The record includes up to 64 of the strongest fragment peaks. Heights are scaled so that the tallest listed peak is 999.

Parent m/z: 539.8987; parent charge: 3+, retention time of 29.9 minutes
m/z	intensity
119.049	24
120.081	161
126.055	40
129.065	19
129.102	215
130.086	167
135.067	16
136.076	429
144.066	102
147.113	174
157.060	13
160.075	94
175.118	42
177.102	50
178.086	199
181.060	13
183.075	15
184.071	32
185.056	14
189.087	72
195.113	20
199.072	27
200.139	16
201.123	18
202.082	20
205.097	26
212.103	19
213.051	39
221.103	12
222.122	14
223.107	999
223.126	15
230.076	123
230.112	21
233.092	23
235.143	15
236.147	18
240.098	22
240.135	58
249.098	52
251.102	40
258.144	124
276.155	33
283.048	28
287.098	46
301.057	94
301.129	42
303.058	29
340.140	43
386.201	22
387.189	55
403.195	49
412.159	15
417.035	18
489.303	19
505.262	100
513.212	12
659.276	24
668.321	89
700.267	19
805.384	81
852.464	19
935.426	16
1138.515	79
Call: SYNDGFEHYTQEK
ID confidence: 0.99
Monoisotopic mass: 1616.6743 Da | Intensity explained: 70% | Cleavages seen: 7 of 12 | Precursor neutral mass: 1616.674 Da
Explained peaks: {"120.081": "F immonium", "129.102": "y1-H2O", "130.086": "y1-NH3", "136.076": "Y immonium", "147.113": "y1", "177.102": "internal-GF-CO", "202.082": "internal-ND-CO", "205.097": "internal-GF", "212.103": "internal-TQ-H2O", "223.107": "a2", "230.076": "internal-ND", "230.112": "internal-TQ", "233.092": "b2-H2O", "251.102": "b2", "258.144": "y2-H2O", "276.155": "y2", "287.098": "internal-NDG", "301.129": "internal-HY", "386.201": "y3-H2O", "387.189": "y3-NH3", "403.195": "y6++", "505.262": "y4", "668.321": "y5", "805.384": "y6", "1138.515": "y9"}

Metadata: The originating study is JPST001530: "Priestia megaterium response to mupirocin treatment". Species: Priestia megaterium NBRC 15308 = ATCC 14581. Experimental condition: strain: NBRC 15308 (ATCC 14581). The digestion used trypsin. Acquired on Q Exactive.